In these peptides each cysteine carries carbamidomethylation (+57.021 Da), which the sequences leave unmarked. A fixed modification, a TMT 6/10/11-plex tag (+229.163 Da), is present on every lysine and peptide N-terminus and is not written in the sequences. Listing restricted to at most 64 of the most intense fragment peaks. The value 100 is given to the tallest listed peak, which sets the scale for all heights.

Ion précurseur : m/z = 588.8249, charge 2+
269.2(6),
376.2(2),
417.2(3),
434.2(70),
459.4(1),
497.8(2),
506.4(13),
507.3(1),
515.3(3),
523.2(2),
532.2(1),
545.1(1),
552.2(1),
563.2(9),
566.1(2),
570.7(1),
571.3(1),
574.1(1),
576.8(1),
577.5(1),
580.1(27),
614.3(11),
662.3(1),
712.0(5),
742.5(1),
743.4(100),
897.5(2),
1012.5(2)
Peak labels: {"434.2": "y4", "563.2": "y5", "515.3": "b3", "614.3": "b4", "743.4": "b5", "897.5": "b7", "417.2": "y4-NH3", "545.1": "y5-H2O", "580.1": "parent-H2O++"}
Candidate peptides: {"VSVVEPGNF": "high"}
Elemental formula: C51[13C]4H86N11[15N]O16
Error: -3.1 ppm
Bonds covered: 4 of 8
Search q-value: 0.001
From protein: D-beta-hydroxybutyrate dehydrogenase, mitochondrial (Bdh1, P29147)
Location: 233-241
Taxon: Rattus norvegicus
Specificity: one end was not made by the enzyme
Order not fixed by the main ion series: V1-V3, P6-G7, N8-F9

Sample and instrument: The sample analysed here came from Rattus norvegicus. Experimental condition: strain: Han Wistar (RjHan:WI); time: 12 weeks on diet; diet: CDAA and CSAA animals mixed in one TMT plex. Digestion protease: trypsin. The instrument was Orbitrap Fusion Lumos, and the fragmentation method was CID. Low-resolution MS/MS; allow 0.5 m/z on fragment masses.